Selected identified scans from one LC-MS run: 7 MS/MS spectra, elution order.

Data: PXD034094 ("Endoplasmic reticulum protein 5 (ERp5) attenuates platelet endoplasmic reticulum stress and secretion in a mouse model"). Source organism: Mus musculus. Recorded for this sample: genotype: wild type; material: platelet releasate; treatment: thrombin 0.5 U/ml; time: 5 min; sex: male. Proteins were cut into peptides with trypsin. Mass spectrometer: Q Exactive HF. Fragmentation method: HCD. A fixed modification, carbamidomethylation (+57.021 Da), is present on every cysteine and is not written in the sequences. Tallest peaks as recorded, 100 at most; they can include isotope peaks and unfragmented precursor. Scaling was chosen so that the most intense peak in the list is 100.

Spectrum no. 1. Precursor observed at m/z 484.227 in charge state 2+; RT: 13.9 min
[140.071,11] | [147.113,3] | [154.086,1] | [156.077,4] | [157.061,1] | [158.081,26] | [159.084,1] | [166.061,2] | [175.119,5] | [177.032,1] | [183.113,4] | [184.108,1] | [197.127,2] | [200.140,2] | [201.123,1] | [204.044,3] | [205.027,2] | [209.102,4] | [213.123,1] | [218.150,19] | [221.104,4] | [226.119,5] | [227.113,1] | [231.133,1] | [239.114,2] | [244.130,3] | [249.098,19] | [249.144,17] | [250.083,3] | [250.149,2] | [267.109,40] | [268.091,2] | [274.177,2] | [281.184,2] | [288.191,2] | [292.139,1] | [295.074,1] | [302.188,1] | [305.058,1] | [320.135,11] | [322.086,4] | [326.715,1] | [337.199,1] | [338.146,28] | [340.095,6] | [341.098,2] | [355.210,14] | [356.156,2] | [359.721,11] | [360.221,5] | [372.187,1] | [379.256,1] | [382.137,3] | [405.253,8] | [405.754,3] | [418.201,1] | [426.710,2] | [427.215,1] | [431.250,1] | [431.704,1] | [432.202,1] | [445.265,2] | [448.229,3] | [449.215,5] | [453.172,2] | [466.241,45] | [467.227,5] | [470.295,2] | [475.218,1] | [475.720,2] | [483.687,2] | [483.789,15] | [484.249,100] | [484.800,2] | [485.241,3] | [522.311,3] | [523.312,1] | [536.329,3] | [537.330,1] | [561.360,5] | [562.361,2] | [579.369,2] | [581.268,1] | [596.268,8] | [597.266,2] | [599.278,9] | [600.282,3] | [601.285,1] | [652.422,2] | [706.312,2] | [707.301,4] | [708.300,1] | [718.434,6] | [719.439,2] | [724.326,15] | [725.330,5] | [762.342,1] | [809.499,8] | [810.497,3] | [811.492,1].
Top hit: DKQEYER - fairly confident
Mods: none
Molecular formula: C40H62N12O16
Explained intensity: 11%
Source protein: Complement factor H (Cfh, P06909)
Residues: 782-788
Taxon: Mus musculus
Assigned peaks:
  175.119 y1
  226.119 b2-H2O
  244.130 b2
  372.187 b3
  418.201 y6-NH3²⁺
  426.710 y6²⁺
  427.215 y6²⁺ isotope
  449.215 y3-H2O
  467.227 y3
  475.218 p-H2O²⁺
  475.720 p-NH3²⁺
  596.268 y4
  706.312 y5-H2O
  707.301 y5-NH3
  708.300 y5-NH3 isotope
  724.326 y5
  725.330 y5 isotope

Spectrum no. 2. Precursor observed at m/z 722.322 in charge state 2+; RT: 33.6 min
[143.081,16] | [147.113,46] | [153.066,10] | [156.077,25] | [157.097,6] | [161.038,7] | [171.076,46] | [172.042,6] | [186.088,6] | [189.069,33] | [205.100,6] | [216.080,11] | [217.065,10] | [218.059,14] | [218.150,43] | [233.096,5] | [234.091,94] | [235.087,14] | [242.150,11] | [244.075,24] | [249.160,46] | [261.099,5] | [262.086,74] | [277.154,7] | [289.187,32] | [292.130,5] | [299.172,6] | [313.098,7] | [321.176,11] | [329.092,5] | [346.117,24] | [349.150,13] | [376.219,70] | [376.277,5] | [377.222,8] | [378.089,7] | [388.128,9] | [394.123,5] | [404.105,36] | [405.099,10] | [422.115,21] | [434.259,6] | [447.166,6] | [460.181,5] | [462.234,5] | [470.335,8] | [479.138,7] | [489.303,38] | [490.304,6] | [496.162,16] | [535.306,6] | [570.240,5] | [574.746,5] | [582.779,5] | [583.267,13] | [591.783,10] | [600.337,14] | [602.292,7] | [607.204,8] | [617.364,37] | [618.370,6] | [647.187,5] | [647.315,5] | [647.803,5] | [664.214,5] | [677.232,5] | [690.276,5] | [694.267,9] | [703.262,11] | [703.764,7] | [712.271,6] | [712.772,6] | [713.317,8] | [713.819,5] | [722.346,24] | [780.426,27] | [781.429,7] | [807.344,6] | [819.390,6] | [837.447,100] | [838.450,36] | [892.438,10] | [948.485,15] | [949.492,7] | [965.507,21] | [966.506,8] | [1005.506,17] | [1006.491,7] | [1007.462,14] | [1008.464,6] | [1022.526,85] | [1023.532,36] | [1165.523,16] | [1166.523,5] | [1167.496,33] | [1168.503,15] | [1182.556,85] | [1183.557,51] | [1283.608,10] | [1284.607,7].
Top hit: CTCGQGYQLSAAK - confident
Mods: only the fixed ones
Molecular formula: C58H94N18O21S2
Explained intensity: 70%
Source protein: Latent-transforming growth factor beta-binding protein 1 (Ltbp1, Q8CG19)
Residues: 1095-1107
Taxon: Mus musculus
Assigned peaks:
  143.081 AA internal
  147.113 y1
  186.088 GQ internal
  218.059 CG internal
  218.150 y2
  234.091 a2
  242.150 QL internal
  244.075 b2-H2O
  262.086 b2
  289.187 y3
  292.130 YQ internal
  346.117 CGQ internal
  349.150 QGY internal
  376.219 y4
  377.222 y4 isotope
  394.123 a3
  404.105 b3-H2O
  422.115 b3
  447.166 TCGQ internal
  462.234 GYQL internal
  479.138 b4
  489.303 y5
  490.304 y5 isotope
  582.779 y11-H2O²⁺
  583.267 y11-NH3²⁺
  591.783 y11²⁺
  600.337 y6-NH3
  617.364 y6
  618.370 y6 isotope
  647.187 b6-NH3
  664.214 b6
  713.317 p-H2O²⁺
  713.819 p-H2O²⁺ isotope
  780.426 y7
  781.429 y7 isotope
  837.447 y8
  838.450 y8 isotope
  948.485 y9-NH3
  949.492 y9-NH3 isotope
  965.507 y9
  966.506 y9 isotope
  1005.506 y10-NH3
  1022.526 y10
  1023.532 y10 isotope
  1165.523 y11-NH3
  1166.523 y11-NH3 isotope
  1182.556 y11
  1183.557 y11 isotope
  1283.608 y12
  1284.607 y12 isotope
Likely also present: YICDNQDTISSK/2 at m/z 722.32, with b2 277.154, y3 321.176, y4 434.259, y5 535.306, y8 892.438, y9 1007.462, y10 1167.496

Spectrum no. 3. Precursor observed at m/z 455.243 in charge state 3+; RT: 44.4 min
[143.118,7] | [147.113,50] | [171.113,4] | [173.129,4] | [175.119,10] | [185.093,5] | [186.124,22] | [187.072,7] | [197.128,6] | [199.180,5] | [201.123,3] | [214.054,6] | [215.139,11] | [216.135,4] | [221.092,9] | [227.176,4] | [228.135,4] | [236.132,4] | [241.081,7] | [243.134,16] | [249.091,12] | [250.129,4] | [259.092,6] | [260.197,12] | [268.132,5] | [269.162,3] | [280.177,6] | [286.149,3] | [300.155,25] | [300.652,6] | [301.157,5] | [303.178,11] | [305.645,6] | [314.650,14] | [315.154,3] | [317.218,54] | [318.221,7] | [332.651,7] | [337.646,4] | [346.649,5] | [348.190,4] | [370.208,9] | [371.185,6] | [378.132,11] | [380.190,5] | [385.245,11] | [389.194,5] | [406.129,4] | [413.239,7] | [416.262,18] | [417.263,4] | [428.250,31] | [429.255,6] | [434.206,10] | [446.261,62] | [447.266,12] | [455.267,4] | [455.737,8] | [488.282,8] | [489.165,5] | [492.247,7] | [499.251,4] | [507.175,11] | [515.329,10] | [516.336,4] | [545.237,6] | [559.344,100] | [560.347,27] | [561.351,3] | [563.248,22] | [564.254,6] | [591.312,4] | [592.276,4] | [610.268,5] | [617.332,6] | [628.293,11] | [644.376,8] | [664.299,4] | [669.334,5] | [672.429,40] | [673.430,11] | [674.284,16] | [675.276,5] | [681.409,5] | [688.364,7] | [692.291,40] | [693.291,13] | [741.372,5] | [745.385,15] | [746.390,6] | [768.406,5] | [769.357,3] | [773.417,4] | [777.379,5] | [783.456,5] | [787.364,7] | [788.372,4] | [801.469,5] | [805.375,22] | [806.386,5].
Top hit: GKTM[+15.9949]EEILEGLK - confident
Mods: oxidation on M4
Molecular formula: C58H102N14O21S
Explained intensity: 73%
Source protein: Serine protease inhibitor A3K (Serpina3k, P07759)
Residues: 92-103
Taxon: Mus musculus
Assigned peaks:
  143.118 GL-CO internal
  147.113 y1
  171.113 GL internal
  186.124 b2
  187.072 EG internal
  199.180 IL-CO internal
  215.139 EI-CO internal
  227.176 IL internal
  241.081 EE-H2O internal
  243.134 EI internal
  249.091 TM[+15.9949] internal
  259.092 EE internal
  260.197 y2
  269.162 b3-H2O
  280.177 y5²⁺
  300.155 LEG internal
  301.157 LEG internal isotope
  317.218 y3
  318.221 y3 isotope
  337.646 b6-H2O²⁺
  346.649 b6²⁺
  370.208 b4-CH4SO
  378.132 TM[+15.9949]E internal
  406.129 M[+15.9949]EE internal
  413.239 ILEG internal
  428.250 y4-H2O
  429.255 y4-H2O isotope
  434.206 b4
  446.261 y4
  447.266 y4 isotope
  499.251 b5-CH4SO
  507.175 TM[+15.9949]EE internal
  545.237 b5-H2O
  559.344 y5
  560.347 y5 isotope
  561.351 y5 2nd isotope
  563.248 b5
  564.254 b5 isotope
  628.293 b6-CH4SO
  664.299 a6
  672.429 y6
  673.430 y6 isotope
  674.284 b6-H2O
  692.291 b6
  693.291 b6 isotope
  741.372 b7-CH4SO
  777.379 a7
  783.456 y7-H2O
  787.364 b7-H2O
  788.372 b7-H2O isotope
  801.469 y7
  805.375 b7

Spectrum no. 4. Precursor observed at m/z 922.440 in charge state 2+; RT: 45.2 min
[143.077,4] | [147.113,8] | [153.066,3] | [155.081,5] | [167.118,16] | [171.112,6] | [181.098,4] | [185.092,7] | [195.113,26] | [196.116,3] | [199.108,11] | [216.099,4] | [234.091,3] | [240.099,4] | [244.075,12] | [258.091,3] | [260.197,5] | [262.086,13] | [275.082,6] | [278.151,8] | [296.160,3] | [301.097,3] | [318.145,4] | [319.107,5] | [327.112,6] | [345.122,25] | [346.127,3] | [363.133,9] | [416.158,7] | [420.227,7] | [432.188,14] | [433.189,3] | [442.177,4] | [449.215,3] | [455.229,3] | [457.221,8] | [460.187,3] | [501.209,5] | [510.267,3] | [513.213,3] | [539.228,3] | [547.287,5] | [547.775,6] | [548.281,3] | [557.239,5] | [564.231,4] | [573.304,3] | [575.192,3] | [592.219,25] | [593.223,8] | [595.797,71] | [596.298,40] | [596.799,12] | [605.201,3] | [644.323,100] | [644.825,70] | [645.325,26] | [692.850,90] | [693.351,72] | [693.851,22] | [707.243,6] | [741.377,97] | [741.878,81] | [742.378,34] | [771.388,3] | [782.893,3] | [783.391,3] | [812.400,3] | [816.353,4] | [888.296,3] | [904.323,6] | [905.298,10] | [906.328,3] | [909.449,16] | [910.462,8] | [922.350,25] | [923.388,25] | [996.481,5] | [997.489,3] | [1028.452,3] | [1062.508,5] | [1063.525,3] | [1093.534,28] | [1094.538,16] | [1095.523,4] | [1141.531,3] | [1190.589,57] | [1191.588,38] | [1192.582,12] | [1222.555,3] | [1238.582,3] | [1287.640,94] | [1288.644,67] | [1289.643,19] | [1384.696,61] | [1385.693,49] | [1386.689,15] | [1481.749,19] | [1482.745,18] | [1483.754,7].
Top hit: CTTPPPPPSPTYQCLK - confident
Mods: only the fixed ones
Molecular formula: C81H126N20O25S2
Explained intensity: 85%
Source protein: Plasminogen (Plg, P20918)
Residues: 262-277
Taxon: Mus musculus
Assigned peaks:
  147.113 y1
  167.118 PP-CO internal
  171.112 TP-CO internal
  181.098 TP-H2O internal
  185.092 PS internal
  195.113 PP internal
  196.116 PP internal isotope
  199.108 TP internal
  234.091 a2
  244.075 b2-H2O
  260.197 y2
  262.086 b2
  278.151 TPP-H2O internal
  296.160 TPP internal
  345.122 b3-H2O
  346.127 b3-H2O isotope
  363.133 b3
  420.227 y3
  432.188 a4
  433.189 a4 isotope
  442.177 b4-H2O
  460.187 b4
  539.228 b5-H2O
  557.239 b5
  573.304 PPPPPS internal
  595.797 y10²⁺
  596.298 y10²⁺ isotope
  596.799 y10²⁺ 2nd isotope
  644.323 y11²⁺
  644.825 y11²⁺ isotope
  645.325 y11²⁺ 2nd isotope
  692.850 y12²⁺
  693.351 y12²⁺ isotope
  693.851 y12²⁺ 2nd isotope
  741.377 y13²⁺
  741.878 y13²⁺ isotope
  742.378 y13²⁺ 2nd isotope
  782.893 y14-H2O²⁺
  783.391 y14-NH3²⁺
  812.400 y6
  909.449 y7
  996.481 y8
  997.489 y8 isotope
  1093.534 y9
  1094.538 y9 isotope
  1190.589 y10
  1191.588 y10 isotope
  1192.582 y10 2nd isotope
  1287.640 y11
  1288.644 y11 isotope
  1289.643 y11 2nd isotope
  1384.696 y12
  1385.693 y12 isotope
  1386.689 y12 2nd isotope
  1481.749 y13
  1482.745 y13 isotope
  1483.754 y13 2nd isotope

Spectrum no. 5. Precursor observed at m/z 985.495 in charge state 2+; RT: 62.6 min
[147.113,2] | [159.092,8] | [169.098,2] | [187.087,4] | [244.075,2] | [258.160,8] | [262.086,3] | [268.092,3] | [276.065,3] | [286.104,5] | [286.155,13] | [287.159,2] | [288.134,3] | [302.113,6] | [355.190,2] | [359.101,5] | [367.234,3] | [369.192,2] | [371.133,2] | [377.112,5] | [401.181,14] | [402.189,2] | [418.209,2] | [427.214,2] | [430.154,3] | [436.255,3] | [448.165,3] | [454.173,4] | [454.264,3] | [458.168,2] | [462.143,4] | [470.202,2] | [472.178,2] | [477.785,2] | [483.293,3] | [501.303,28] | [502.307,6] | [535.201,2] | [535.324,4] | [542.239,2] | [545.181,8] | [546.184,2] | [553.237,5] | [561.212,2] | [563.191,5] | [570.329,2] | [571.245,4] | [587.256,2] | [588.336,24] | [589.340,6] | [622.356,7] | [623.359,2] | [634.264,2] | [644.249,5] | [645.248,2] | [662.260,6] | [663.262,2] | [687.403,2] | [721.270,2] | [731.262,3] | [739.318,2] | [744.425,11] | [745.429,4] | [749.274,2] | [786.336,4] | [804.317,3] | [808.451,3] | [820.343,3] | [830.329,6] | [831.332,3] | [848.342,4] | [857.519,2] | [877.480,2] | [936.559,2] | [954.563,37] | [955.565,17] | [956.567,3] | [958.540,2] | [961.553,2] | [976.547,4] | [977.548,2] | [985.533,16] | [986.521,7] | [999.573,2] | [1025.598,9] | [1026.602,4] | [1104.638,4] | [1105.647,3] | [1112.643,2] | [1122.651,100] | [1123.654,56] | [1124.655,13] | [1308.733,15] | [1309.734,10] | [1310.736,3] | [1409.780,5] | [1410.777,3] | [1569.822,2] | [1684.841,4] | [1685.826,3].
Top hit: VWDCTWPAPLGVSPGTVK - confident
Mods: only the fixed ones
Molecular formula: C91H136N22O25S
Explained intensity: 80%
Source protein: Leukemia inhibitory factor receptor (Lifr, P42703)
Residues: 60-77
Taxon: Mus musculus
Assigned peaks:
  147.113 y1
  159.092 immonium W
  169.098 PA internal
  244.075 CT-H2O internal
  258.160 a2
  262.086 CT internal
  276.065 DC internal
  286.155 b2
  287.159 b2 isotope
  288.134 TW internal
  302.113 WD internal
  359.101 DCT-H2O internal
  367.234 PLGV internal
  377.112 DCT internal
  401.181 b3
  430.154 CTW-H2O internal
  436.255 PAPLG internal
  448.165 CTW internal
  454.264 PLGVS internal
  462.143 WDC internal
  477.785 y10²⁺
  483.293 y5-H2O
  501.303 y5
  502.307 y5 isotope
  535.324 PAPLGV internal
  561.212 b4
  563.191 WDCT internal
  570.329 y6-H2O
  588.336 y6
  589.340 y6 isotope
  634.264 a5
  644.249 b5-H2O
  645.248 b5-H2O isotope
  662.260 b5
  663.262 b5 isotope
  687.403 y7
  744.425 y8
  745.429 y8 isotope
  820.343 a6
  830.329 b6-H2O
  831.332 b6-H2O isotope
  848.342 b6
  936.559 y10-H2O
  954.563 y10
  955.565 y10 isotope
  956.567 y10 2nd isotope
  1025.598 y11
  1026.602 y11 isotope
  1104.638 y12-H2O
  1105.647 y12-H2O isotope
  1122.651 y12
  1123.654 y12 isotope
  1124.655 y12 2nd isotope
  1308.733 y13
  1309.734 y13 isotope
  1310.736 y13 2nd isotope
  1409.780 y14
  1410.777 y14 isotope
  1569.822 y15
  1684.841 y16

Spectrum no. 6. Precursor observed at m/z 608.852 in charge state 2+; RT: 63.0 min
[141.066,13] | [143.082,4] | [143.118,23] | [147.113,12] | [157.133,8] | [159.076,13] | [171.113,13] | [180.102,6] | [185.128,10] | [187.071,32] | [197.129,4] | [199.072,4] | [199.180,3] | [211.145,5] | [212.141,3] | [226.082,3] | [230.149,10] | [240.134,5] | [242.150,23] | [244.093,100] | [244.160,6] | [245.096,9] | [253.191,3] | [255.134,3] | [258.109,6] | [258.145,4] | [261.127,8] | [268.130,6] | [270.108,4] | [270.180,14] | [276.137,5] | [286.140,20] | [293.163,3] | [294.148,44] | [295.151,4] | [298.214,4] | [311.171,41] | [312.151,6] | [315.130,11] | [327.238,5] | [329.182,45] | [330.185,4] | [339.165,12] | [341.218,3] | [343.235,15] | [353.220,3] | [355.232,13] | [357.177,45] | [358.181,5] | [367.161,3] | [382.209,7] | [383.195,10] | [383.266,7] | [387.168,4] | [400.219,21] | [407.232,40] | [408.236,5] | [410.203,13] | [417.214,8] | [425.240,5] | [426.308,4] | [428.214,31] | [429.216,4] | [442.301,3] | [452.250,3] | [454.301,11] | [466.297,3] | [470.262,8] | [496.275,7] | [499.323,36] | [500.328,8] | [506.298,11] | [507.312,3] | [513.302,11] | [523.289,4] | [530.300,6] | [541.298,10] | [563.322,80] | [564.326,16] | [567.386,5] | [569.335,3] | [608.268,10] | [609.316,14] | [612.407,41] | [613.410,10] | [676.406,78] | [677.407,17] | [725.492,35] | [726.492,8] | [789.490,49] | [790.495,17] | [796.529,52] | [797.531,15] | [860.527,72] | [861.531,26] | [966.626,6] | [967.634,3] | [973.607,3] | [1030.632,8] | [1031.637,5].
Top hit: ADGLAILGVLM[+15.9949]K - confident
Mods: oxidation on M11
Molecular formula: C54H97N13O16S
Explained intensity: 82%
Assigned peaks:
  143.118 GL-CO internal
  147.113 y1
  157.133 LA-CO internal
  159.076 a2
  171.113 GL internal
  185.128 LA internal
  187.071 b2
  226.082 b3-H2O
  230.149 y2-CH4SO
  242.150 GLA internal
  244.093 b3
  245.096 b3 isotope
  261.127 LM[+15.9949] internal
  270.180 LGV internal
  276.137 y2-H2O
  286.140 DGL internal
  294.148 y2
  295.151 y2 isotope
  298.214 LAI internal
  329.182 a4
  330.185 a4 isotope
  339.165 b4-H2O
  343.235 y3-CH4SO
  355.232 GLAI internal
  357.177 b4
  358.181 b4 isotope
  383.266 ILGV internal
  400.219 a5
  407.232 y3
  408.236 y3 isotope
  410.203 b5-H2O
  417.214 GVLM[+15.9949] internal
  428.214 b5
  429.216 b5 isotope
  442.301 y4-CH4SO
  499.323 y5-CH4SO
  500.328 y5-CH4SO isotope
  506.298 y4
  513.302 a6
  523.289 b6-H2O
  541.298 b6
  563.322 y5
  564.326 y5 isotope
  612.407 y6-CH4SO
  613.410 y6-CH4SO isotope
  676.406 y6
  677.407 y6 isotope
  725.492 y7-CH4SO
  726.492 y7-CH4SO isotope
  789.490 y7
  790.495 y7 isotope
  796.529 y8-CH4SO
  797.531 y8-CH4SO isotope
  860.527 y8
  861.531 y8 isotope
  973.607 y9
  1030.632 y10
  1031.637 y10 isotope

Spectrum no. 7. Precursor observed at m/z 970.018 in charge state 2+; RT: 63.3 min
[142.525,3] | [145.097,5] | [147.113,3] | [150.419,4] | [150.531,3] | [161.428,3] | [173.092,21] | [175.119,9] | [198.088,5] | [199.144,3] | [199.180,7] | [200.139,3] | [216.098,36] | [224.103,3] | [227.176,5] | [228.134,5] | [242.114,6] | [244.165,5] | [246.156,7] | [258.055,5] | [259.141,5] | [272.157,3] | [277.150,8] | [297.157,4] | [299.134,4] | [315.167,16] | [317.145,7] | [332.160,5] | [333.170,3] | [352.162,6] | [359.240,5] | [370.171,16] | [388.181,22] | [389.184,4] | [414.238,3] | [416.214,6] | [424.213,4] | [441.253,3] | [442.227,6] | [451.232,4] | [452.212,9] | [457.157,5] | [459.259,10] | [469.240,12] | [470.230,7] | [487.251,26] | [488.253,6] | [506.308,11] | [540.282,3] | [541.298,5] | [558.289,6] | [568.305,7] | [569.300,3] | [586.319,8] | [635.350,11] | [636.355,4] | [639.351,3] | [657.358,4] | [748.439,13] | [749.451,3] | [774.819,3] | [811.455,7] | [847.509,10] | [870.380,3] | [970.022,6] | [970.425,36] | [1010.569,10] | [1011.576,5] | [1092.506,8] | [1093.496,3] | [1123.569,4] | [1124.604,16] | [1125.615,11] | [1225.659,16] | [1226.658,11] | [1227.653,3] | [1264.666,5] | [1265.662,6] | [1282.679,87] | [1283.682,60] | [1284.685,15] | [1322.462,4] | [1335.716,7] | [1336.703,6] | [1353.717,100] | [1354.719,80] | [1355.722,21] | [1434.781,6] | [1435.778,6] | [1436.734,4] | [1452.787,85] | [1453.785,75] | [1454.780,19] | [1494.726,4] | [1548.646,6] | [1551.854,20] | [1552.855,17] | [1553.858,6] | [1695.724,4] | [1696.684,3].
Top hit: ATSQVVAGTNYVIEFIAR - confident
Mods: none
Molecular formula: C87H139N23O27
Explained intensity: 82%
Source protein: HMW kininogen-II (Kng2, Q6S9I3)
Residues: 306-323
Taxon: Mus musculus
Assigned peaks:
  145.097 a2
  173.092 b2
  175.119 y1
  198.088 SQ-H2O internal
  199.144 VV internal
  200.139 QV-CO internal
  216.098 SQ internal
  228.134 QV internal
  242.114 b3-H2O
  246.156 y2
  297.157 SQV-H2O internal
  299.134 TSQ-H2O internal
  315.167 SQV internal
  317.145 TSQ internal
  359.240 y3
  370.171 b4-H2O
  388.181 b4
  389.184 b4 isotope
  414.238 SQVV internal
  416.214 TSQV internal
  459.259 a5
  469.240 b5-H2O
  470.230 b5-NH3
  487.251 b5
  488.253 b5 isotope
  506.308 y4
  568.305 b6-H2O
  586.319 b6
  635.350 y5
  636.355 y5 isotope
  639.351 b7-H2O
  657.358 b7
  748.439 y6
  847.509 y7
  970.022 p²⁺
  1010.569 y8
  1011.576 y8 isotope
  1124.604 y9
  1125.615 y9 isotope
  1225.659 y10
  1226.658 y10 isotope
  1227.653 y10 2nd isotope
  1264.666 y11-H2O
  1265.662 y11-NH3
  1282.679 y11
  1283.682 y11 isotope
  1284.685 y11 2nd isotope
  1335.716 y12-H2O
  1353.717 y12
  1354.719 y12 isotope
  1355.722 y12 2nd isotope
  1434.781 y13-H2O
  1435.778 y13-H2O isotope
  1452.787 y13
  1453.785 y13 isotope
  1454.780 y13 2nd isotope
  1551.854 y14
  1552.855 y14 isotope
  1553.858 y14 2nd isotope